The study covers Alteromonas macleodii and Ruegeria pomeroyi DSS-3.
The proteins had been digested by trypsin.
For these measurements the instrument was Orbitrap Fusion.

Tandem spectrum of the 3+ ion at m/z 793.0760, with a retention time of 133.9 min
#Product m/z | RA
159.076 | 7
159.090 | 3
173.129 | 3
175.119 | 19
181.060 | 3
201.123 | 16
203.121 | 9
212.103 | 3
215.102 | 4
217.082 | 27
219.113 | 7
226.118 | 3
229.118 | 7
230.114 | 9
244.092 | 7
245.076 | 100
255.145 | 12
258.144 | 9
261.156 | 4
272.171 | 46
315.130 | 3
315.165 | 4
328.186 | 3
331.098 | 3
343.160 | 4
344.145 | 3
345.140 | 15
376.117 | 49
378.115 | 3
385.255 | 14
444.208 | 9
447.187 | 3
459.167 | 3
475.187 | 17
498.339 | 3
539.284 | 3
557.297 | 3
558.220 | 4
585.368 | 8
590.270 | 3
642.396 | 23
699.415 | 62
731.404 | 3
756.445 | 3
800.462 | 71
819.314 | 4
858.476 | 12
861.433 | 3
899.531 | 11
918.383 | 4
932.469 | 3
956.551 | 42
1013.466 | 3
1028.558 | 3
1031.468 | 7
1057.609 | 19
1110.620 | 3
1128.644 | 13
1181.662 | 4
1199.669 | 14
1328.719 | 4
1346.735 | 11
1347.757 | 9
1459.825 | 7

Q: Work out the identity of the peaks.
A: 159.076 -> int(TG), 173.129 -> int(VT-CO), 175.119 -> y1+, 201.123 -> int(VT), 212.103 -> int(TQ-H2O), 215.102 -> int(DV), 217.082 -> a2+, 219.113 -> int(FA), 230.114 -> int(TQ), 244.092 -> int(QD), 245.076 -> b2+, 255.145 -> y2-NH3+, 258.144 -> int(TGV), 272.171 -> y2+, 315.165 -> int(GVTG), 328.186 -> int(DVI), 343.160 -> int(QDV), 345.140 -> int(TQD), 376.117 -> b3+, 385.255 -> y3+, 444.208 -> int(VTQD), 447.187 -> a4+, 475.187 -> b4+, 498.339 -> y4+, 558.220 -> b5-H2O+, 585.368 -> y5+, 642.396 -> y6+, 699.415 -> y7+, 800.462 -> y8+, 819.314 -> b7+, 899.531 -> y9+, 918.383 -> b8+, 956.551 -> y10+, 1013.466 -> b9-H2O+, 1031.468 -> b9+, 1110.620 -> y12-H2O+, 1128.644 -> y12+, 1181.662 -> y13-H2O+, 1199.669 -> y13+, 1328.719 -> y14-H2O+, 1346.735 -> y14+, 1459.825 -> y15+

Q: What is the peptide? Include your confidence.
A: DEMVTQDVIFAATGVTGGSLLPR (confidence 0.99)

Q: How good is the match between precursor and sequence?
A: The calculated m/z is 793.0738, so the error is +2.8 ppm.

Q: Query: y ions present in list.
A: y1, y2, y3, y4, y5, y6, y7, y8, y9, y10, y12, y13, y14 and y15.

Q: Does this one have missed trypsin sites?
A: No missed sites.